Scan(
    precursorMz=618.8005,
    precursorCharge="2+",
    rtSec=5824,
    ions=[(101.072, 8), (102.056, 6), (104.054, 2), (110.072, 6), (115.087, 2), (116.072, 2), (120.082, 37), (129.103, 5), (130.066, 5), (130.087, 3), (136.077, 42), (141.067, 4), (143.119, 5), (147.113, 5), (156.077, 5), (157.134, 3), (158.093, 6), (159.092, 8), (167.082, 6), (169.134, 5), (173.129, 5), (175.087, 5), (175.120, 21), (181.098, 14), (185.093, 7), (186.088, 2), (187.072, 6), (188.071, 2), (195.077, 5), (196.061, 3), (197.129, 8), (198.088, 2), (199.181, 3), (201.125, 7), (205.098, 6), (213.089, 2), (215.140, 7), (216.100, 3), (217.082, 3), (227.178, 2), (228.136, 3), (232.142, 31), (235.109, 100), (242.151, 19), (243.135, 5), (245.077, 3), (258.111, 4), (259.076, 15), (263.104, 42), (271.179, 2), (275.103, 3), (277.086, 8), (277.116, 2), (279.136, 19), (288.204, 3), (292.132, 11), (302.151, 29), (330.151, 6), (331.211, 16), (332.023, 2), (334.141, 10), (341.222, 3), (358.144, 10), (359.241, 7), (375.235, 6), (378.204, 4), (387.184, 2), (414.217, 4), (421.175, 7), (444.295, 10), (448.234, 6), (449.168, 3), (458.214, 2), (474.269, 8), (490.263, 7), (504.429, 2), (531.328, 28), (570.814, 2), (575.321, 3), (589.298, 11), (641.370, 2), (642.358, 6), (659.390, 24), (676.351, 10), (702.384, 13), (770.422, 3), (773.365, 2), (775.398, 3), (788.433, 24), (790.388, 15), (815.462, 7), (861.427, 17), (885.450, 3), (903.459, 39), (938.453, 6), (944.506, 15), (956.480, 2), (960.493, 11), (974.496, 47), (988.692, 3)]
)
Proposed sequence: DFADEQSLVGR
Certainty: almost certain
Mods: none | Formula: C52H81N15O20 | Explained intensity: 51% | Cleavages seen: 9 of 10 | Protein: Vacuolar protein sorting-associated protein 35 (VPS35, Q96QK1) | Location: 483-493 | Taxon: Homo sapiens | Measured neutral mass: 1235.586 Da
Annotation:
y1	175.120
y2	232.142
y3	331.211
y4	444.295
y5	531.328
y6	659.390
y7	788.433
y8	903.459
y9	974.496
b2	263.104
b3	334.141
b4	449.168
y1-NH3	158.093
y6-H2O	641.370
y6-NH3	642.358
y7-H2O	770.422
y8-H2O	885.450
y9-H2O	956.480
a2	235.109
a4	421.175
int SL-CO	173.129
int AD	187.072
int QS-H2O	198.088
int SL	201.125
int QS	216.100
int DE-CO	217.082
int DE	245.077
int EQ	258.111
immonium Q	101.072
immonium E	102.056
immonium F	120.082

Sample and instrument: Species sampled: Homo sapiens. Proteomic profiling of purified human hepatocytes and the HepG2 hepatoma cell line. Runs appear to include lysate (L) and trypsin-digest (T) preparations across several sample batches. The sample: method: Q Exactive, LC-MS/MS. Acquired with HCD fragmentation.